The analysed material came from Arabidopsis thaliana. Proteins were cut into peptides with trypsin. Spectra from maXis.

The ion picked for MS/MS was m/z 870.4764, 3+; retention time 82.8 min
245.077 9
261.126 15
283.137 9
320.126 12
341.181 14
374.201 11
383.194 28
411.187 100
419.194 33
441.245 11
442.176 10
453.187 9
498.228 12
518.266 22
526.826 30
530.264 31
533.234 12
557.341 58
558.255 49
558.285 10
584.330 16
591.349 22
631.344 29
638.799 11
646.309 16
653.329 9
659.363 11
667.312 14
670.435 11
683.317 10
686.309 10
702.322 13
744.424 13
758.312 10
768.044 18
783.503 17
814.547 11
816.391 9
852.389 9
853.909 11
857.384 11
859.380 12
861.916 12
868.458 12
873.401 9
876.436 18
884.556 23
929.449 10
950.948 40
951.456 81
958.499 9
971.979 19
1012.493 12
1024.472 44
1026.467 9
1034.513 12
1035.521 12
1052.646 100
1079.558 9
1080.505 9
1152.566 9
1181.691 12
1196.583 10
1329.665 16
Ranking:
#1 GFDVVIIDEAAQAVEPATLIPLATR [almost certain, 99%]
Mods: none; Elemental formula: C118H193N29O37; Calculated monoisotopic mass: 2608.4112 Da; Error: -1.5 ppm; Matched intensity: 31%; Bond coverage: 12 of 24; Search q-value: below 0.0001; Measured neutral mass: 2608.407 Da
Assigned peaks: 320.126 -> b3; 419.194 -> b4; 518.266 -> b5; 526.826 -> y10++; 557.341 -> y5; 591.349 -> y11++; 631.344 -> b6; 670.435 -> y6; 744.424 -> b7; 783.503 -> y7; 884.556 -> y8; 1052.646 -> y10; 1181.691 -> y11; 1329.665 -> b13